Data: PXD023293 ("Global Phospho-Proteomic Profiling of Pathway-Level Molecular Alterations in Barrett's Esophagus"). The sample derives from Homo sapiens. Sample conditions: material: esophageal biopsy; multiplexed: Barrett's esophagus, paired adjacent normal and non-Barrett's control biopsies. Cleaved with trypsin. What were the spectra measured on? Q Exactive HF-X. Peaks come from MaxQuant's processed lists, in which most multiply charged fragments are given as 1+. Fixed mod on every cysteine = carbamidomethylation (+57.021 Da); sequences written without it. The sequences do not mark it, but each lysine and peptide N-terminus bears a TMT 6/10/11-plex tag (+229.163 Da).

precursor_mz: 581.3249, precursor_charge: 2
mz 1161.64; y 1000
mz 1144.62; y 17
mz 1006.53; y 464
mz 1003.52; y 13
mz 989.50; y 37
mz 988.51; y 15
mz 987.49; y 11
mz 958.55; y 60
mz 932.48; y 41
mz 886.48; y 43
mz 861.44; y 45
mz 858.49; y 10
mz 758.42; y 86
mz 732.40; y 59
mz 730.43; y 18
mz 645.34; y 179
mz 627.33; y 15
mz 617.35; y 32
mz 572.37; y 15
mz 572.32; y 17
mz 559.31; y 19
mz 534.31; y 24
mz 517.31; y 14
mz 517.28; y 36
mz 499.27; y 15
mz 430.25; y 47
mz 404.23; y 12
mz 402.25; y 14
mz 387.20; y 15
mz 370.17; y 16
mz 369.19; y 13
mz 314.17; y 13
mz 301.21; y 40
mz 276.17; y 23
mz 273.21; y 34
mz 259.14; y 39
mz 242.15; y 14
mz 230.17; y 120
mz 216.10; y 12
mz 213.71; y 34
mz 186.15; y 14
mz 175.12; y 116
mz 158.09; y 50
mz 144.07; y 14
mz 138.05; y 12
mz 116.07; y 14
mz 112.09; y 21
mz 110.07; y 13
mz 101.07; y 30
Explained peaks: 175.12: y_1, 276.17: y_2, 404.23: y_3, 517.31: y_4, 732.40: y_6, 861.44: y_7, 301.21: b_1, 430.25: b_2, 517.28: b_3, 645.34: b_4, 758.42: b_5, 886.48: b_6, 158.09: y_1-NH3, 259.14: y_2-NH3, 387.20: y_3-NH3, 499.27: b_3-H2O, 627.33: b_4-H2O, 273.21: a_1, 402.25: a_2, 617.35: a_4, 730.43: a_5, 858.49: a_6, 572.32: parent-H2O 2+, 1161.64: parent, 101.07: imm Q, 112.09: imm R-NH3, 230.17: whole tag
Putative IDs: {"AESQLQTR": "99%"}
Chemical formula: C45[13C]4H85N14[15N]O17 | Monoisotopic mass: 1160.6352 Da | Precursor error: +0.0 ppm | Intensity explained: 71% | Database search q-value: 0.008 | Protein match: Signal transducer and activator of transcription 3 (STAT3, P40763) | Taxon: Homo sapiens | Measured neutral mass: 1160.635 Da | Cleavage: one end was not made by the enzyme | Residues the ladder does not order: none